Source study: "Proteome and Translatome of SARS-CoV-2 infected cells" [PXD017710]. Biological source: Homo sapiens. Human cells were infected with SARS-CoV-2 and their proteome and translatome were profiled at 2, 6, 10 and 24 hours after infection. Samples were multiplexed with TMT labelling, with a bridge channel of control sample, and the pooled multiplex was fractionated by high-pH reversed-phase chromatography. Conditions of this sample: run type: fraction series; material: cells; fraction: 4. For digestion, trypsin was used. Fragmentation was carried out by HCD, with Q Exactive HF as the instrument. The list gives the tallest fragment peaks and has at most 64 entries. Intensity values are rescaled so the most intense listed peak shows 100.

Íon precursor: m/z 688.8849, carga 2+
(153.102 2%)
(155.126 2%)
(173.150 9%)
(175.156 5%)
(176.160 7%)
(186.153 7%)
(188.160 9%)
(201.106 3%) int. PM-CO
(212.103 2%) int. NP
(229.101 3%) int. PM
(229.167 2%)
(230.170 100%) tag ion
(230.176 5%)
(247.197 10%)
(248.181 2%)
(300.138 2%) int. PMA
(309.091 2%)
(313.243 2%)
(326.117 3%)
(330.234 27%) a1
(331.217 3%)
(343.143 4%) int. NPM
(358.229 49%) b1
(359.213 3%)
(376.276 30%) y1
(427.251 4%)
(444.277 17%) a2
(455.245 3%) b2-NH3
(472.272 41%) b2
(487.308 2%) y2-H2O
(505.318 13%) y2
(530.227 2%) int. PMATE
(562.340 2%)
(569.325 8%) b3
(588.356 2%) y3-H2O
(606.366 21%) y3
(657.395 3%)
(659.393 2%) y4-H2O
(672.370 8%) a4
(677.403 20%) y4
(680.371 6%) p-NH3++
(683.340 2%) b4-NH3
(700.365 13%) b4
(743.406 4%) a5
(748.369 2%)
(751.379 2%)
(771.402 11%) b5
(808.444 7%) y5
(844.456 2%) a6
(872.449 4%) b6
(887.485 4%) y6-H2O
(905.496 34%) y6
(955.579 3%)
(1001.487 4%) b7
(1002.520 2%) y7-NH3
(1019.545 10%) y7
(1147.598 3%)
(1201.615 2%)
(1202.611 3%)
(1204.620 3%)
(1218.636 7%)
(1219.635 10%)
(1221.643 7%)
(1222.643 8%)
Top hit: [+229.1629]-QNPMATEK[+229.1629]
Reliability: very high
Modifications: a TMT 6/10/11-plex tag on the N-terminus and a TMT 6/10/11-plex tag on K8; Chemical formula: C53[13C]8H103N13[15N]2O18S; Share of listed intensity explained: 78%; Cleavages seen: 7 of 7; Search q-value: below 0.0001; Source protein: Sister chromatid cohesion protein PDS5 homolog A (PDS5A, Q29RF7); Species: Homo sapiens; Precursor neutral mass: 1375.755 Da; Residues whose order the peaks leave open: none